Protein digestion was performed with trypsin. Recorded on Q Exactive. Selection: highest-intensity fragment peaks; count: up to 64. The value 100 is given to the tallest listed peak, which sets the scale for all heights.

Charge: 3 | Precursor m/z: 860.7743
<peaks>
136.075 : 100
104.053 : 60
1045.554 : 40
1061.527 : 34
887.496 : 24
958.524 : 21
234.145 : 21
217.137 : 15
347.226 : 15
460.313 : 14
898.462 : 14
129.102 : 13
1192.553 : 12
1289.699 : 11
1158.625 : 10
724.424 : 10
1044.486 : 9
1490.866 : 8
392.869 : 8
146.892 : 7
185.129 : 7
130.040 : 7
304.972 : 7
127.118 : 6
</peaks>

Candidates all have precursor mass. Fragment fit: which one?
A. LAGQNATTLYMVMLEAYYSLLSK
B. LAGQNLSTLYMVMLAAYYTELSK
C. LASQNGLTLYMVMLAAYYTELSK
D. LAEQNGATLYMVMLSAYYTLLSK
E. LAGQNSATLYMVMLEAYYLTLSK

The answer is D. Count of matched b and y ions: 4 for A, 5 for B, 5 for C, 11 for D and 6 for E.

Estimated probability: 0.99
Fragment matches: 104.05 -> immonium M; 129.10 -> y1-H2O; 136.08 -> immonium Y; 185.13 -> b2; 234.15 -> y2; 347.23 -> y3; 460.31 -> y4; 724.42 -> y6; 887.50 -> y7; 898.46 -> b9; 958.52 -> y8; 1045.55 -> y9; 1061.53 -> b10; 1192.55 -> b11